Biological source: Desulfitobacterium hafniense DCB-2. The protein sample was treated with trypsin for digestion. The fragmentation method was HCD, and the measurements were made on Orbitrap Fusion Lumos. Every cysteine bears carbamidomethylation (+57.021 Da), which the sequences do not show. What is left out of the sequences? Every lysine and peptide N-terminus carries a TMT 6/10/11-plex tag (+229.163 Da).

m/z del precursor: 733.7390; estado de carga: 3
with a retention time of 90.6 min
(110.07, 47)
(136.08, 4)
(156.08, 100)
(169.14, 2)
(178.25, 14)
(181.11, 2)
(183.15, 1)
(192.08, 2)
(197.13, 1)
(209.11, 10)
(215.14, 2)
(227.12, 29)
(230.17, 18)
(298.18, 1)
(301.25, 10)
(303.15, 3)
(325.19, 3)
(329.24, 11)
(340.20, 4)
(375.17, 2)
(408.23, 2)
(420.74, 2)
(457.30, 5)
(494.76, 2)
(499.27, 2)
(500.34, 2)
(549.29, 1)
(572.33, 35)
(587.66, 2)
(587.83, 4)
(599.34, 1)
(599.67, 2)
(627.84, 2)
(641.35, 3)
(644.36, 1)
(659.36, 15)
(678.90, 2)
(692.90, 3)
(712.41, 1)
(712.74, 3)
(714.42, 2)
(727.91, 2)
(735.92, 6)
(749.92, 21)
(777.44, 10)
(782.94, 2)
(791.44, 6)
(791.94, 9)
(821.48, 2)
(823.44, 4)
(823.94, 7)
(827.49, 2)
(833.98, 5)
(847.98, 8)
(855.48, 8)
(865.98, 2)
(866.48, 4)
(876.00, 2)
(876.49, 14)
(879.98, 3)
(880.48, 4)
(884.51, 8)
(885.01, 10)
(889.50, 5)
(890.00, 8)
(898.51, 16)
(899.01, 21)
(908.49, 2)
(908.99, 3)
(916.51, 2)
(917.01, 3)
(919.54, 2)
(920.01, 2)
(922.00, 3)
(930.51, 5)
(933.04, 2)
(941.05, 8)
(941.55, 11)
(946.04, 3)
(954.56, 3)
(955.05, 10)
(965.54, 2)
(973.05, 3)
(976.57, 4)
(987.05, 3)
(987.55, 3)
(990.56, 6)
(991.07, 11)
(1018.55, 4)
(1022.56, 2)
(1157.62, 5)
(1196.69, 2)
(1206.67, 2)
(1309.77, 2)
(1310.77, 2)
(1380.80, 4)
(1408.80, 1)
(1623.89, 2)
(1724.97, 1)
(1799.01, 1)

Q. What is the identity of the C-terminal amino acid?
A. That is histidine (H).

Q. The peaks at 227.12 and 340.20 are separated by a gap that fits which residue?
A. The spacing of 113.08 matches leucine or isoleucine (L/I), whose residue mass is 113.08.

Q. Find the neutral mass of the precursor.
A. The m/z less the proton mass (1.00728), all multiplied by 3, is 2198.195 Da.

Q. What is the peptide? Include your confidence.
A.
1) VQDSPVYRPLNM[Oxidation]LTLAH (0.99)

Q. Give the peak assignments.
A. 110.07 is immonium H, 136.08 is immonium Y, 156.08 is y1, 169.14 is internal PV-CO, 197.13 is internal PV, 209.11 is y2-H2O, 215.14 is internal LT, 227.12 is y2, 230.17 is tag ion, 301.25 is a1, 325.19 is internal PLN, 329.24 is b1, 340.20 is y3, 375.17 is internal LNM[Oxidation], 457.30 is b2, 572.33 is b3, 587.83 is b8 2+, 627.84 is b9-NH3 2+, 641.35 is b4-H2O, 659.36 is b4, 692.90 is b10 2+, 712.41 is precursor-CH4SO 3+, 712.74 is precursor-CH4SO 3+ M+1, 749.92 is b11 2+, 823.44 is b12 2+, 823.94 is b12 2+ M+1, 827.49 is a6, 855.48 is b6, 879.98 is b13 2+, 880.48 is b13 2+ M+1, 930.51 is b14 2+, 987.05 is b15 2+, 987.55 is b15 2+ M+1, 990.56 is a7, 1018.55 is b7, 1022.56 is b16 2+, 1157.62 is b8-NH3

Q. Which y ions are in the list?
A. y1, y2 and y3.

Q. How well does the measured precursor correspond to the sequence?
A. That is an error of +10.5 ppm, since the calculated m/z is 733.7313.

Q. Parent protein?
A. Transcriptional regulator, LysR family (Dhaf_0263, B8G0R2), residues 263 to 279.

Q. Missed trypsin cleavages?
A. Zero missed sites.